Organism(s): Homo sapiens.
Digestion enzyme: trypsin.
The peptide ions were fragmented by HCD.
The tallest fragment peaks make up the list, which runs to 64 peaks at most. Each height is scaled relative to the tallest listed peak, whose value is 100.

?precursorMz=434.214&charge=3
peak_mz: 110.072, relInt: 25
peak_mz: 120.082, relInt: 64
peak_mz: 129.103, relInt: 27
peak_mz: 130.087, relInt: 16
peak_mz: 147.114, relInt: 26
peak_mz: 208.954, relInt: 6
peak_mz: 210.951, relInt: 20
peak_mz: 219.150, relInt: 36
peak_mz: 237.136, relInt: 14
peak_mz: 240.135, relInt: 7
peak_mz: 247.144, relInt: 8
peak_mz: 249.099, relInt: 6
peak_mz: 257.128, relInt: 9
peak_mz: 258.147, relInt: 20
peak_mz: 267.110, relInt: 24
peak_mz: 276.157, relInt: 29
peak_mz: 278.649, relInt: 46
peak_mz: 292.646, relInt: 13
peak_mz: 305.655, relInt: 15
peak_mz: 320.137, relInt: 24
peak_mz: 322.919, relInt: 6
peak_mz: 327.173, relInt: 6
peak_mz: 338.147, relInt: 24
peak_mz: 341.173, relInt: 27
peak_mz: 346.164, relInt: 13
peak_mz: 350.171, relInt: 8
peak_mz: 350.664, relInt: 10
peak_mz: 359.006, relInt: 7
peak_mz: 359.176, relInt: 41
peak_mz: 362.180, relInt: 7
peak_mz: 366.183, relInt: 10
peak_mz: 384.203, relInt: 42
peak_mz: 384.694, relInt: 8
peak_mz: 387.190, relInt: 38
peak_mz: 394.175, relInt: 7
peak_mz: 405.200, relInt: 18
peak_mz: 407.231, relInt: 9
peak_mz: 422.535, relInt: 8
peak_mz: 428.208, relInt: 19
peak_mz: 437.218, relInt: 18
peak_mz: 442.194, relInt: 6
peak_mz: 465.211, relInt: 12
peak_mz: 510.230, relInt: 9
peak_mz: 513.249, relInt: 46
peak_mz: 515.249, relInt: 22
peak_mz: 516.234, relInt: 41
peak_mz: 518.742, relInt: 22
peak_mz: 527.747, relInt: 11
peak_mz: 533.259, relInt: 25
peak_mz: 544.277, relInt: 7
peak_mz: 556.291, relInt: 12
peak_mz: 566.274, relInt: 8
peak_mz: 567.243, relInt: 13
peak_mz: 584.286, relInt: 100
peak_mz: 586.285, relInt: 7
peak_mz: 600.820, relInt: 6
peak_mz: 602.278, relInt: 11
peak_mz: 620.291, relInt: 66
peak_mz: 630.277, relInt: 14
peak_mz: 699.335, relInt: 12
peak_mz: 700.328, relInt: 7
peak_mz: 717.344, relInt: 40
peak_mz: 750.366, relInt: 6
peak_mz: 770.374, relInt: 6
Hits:
* FVHEAPSQEQ(deam)K - 99%
Calculated monoisotopic mass: 1299.6095 Da; Bond coverage: 9 of 10; Protein match: PR domain zinc finger protein 5 (PRDM5, Q9NQX1); Location: 84-94; Protein's organism: Homo sapiens
Annotated peaks:
peak_mz: 110.072, relInt: 25, id: immonium H
peak_mz: 120.082, relInt: 64, id: immonium F
peak_mz: 129.103, relInt: 27, id: y1-H2O
peak_mz: 130.087, relInt: 16, id: y1-NH3
peak_mz: 147.114, relInt: 26, id: y1
peak_mz: 208.954, relInt: 6, id: n/a
peak_mz: 210.951, relInt: 20, id: n/a
peak_mz: 219.150, relInt: 36, id: a2
peak_mz: 237.136, relInt: 14, id: VH internal
peak_mz: 240.135, relInt: 7, id: n/a
peak_mz: 247.144, relInt: 8, id: b2
peak_mz: 249.099, relInt: 6, id: HE-H2O internal
peak_mz: 257.128, relInt: 9, id: b4^2
peak_mz: 258.147, relInt: 20, id: y2-H2O
peak_mz: 267.110, relInt: 24, id: HE internal
peak_mz: 276.157, relInt: 29, id: y2
peak_mz: 278.649, relInt: 46, id: n/a
peak_mz: 292.646, relInt: 13, id: b5^2
peak_mz: 305.655, relInt: 15, id: n/a
peak_mz: 320.137, relInt: 24, id: HEA-H2O internal
peak_mz: 322.919, relInt: 6, id: n/a
peak_mz: 327.173, relInt: 6, id: n/a
peak_mz: 338.147, relInt: 24, id: HEA internal
peak_mz: 341.173, relInt: 27, id: b6^2
peak_mz: 346.164, relInt: 13, id: n/a
peak_mz: 350.171, relInt: 8, id: y6-H2O^2
peak_mz: 350.664, relInt: 10, id: y6-NH3^2
peak_mz: 359.006, relInt: 7, id: n/a
peak_mz: 359.176, relInt: 41, id: y6^2
peak_mz: 362.180, relInt: 7, id: n/a
peak_mz: 366.183, relInt: 10, id: n/a
peak_mz: 384.203, relInt: 42, id: b3
peak_mz: 384.694, relInt: 8, id: n/a
peak_mz: 387.190, relInt: 38, id: y3-H2O
peak_mz: 394.175, relInt: 7, id: n/a
peak_mz: 405.200, relInt: 18, id: y3
peak_mz: 407.231, relInt: 9, id: n/a
peak_mz: 422.535, relInt: 8, id: n/a
peak_mz: 428.208, relInt: 19, id: p-H2O^3
peak_mz: 437.218, relInt: 18, id: VHEA internal
peak_mz: 442.194, relInt: 6, id: PSQE internal
peak_mz: 465.211, relInt: 12, id: n/a
peak_mz: 510.230, relInt: 9, id: n/a
peak_mz: 513.249, relInt: 46, id: b4
peak_mz: 515.249, relInt: 22, id: y4-H2O
peak_mz: 516.234, relInt: 41, id: y4-NH3
peak_mz: 518.742, relInt: 22, id: y9-H2O^2
peak_mz: 527.747, relInt: 11, id: y9^2
peak_mz: 533.259, relInt: 25, id: y4
peak_mz: 544.277, relInt: 7, id: n/a
peak_mz: 556.291, relInt: 12, id: a5
peak_mz: 566.274, relInt: 8, id: b5-H2O
peak_mz: 567.243, relInt: 13, id: n/a
peak_mz: 584.286, relInt: 100, id: b5
peak_mz: 586.285, relInt: 7, id: n/a
peak_mz: 600.820, relInt: 6, id: n/a
peak_mz: 602.278, relInt: 11, id: y5-H2O
peak_mz: 620.291, relInt: 66, id: y5
peak_mz: 630.277, relInt: 14, id: n/a
peak_mz: 699.335, relInt: 12, id: y6-H2O
peak_mz: 700.328, relInt: 7, id: n/a
peak_mz: 717.344, relInt: 40, id: y6
peak_mz: 750.366, relInt: 6, id: b7-H2O
peak_mz: 770.374, relInt: 6, id: y7-H2O